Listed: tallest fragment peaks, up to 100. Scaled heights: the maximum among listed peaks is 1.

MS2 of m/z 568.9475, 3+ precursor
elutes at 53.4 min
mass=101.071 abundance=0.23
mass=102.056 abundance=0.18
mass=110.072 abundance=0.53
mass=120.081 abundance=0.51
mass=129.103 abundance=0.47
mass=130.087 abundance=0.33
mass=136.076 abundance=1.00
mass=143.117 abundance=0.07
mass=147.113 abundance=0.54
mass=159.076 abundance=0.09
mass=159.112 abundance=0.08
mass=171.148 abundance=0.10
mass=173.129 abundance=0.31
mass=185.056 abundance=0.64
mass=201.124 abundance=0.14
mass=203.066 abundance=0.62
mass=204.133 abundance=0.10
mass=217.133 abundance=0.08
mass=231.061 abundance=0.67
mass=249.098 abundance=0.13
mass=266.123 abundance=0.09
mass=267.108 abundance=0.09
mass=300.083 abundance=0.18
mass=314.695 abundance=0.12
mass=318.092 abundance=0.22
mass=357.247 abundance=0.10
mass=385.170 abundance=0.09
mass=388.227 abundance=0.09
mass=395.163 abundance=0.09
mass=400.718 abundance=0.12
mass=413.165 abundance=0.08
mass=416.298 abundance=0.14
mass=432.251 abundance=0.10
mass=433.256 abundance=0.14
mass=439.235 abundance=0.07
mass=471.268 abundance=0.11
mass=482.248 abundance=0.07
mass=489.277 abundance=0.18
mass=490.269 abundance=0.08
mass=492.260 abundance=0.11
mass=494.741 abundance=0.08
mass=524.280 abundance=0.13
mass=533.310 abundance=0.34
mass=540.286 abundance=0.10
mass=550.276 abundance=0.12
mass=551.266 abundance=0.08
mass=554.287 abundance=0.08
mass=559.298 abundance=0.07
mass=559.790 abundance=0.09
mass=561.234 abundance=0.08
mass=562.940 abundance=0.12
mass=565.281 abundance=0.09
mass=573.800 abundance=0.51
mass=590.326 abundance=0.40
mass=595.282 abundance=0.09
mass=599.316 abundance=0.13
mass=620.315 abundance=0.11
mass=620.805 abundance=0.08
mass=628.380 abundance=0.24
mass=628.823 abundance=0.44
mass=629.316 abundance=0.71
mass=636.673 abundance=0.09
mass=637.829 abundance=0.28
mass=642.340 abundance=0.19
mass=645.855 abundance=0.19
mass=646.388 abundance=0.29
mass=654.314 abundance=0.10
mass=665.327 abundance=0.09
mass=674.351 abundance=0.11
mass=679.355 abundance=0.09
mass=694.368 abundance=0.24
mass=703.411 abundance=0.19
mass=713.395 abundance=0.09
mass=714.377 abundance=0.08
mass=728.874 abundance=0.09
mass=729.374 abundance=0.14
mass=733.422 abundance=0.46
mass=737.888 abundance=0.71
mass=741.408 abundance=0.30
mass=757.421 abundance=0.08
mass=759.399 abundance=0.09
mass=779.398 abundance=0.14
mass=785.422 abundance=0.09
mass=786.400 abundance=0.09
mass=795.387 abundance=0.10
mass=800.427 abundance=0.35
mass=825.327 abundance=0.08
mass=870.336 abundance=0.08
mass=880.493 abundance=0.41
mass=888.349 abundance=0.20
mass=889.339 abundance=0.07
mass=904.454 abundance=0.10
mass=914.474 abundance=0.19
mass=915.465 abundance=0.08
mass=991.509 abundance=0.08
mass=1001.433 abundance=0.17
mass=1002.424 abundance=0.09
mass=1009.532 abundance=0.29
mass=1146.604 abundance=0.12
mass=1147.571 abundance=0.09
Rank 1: DN(deam)SIQHEFSLTREK, near certain
Mods: deamidation on N2
Theoretical neutral mass: 1703.8115 Da
Error: +5.4 ppm
Intensity explained: 58%
Bond coverage: 12 of 13
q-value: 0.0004
From protein: Thy-1 membrane glycoprotein (Thy1, P01831)
Location: 46-59
Species: Mus musculus
Measured neutral mass: 1703.821 Da
Peak annotations: 147.113 y1; 432.251 y3; 533.310 y4; 646.388 y5; 733.422 y6; 880.493 y7; 1009.532 y8; 1146.604 y9; 573.800 y9++; 637.829 y10++; 694.368 y11++; 737.888 y12++; 492.260 y12+++; 795.387 y13++; 231.061 b2; 318.092 b3; 825.327 b7; 413.165 b7++; 129.103 y1-H2O; 130.087 y1-NH3; 628.380 y5-H2O; 314.695 y5-H2O++; 991.509 y8-H2O; 565.281 y9-NH3++; 628.823 y10-H2O++; 629.316 y10-NH3++; 728.874 y12-H2O++; 729.374 y12-NH3++; 786.400 y13-H2O++; 300.083 b3-H2O; 203.066 a2; 562.940 prec-H2O+++; 173.129 int SI-CO; 201.124 int SI; 249.098 int HE-H2O; 266.123 int QH; 267.108 int HE; 101.071 imm(Q); 102.056 imm(E); 110.072 imm(H); 120.081 imm(F)

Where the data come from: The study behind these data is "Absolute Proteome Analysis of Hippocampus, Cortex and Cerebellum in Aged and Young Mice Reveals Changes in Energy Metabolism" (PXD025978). The sample is from Mus musculus. The sample: strain: C57BL/10J; extract: SDS lysate, MED FASP LysC and trypsin digest. The peptides result from digestion with trypsin. Fragmentation: HCD; instrument: Q Exactive HF.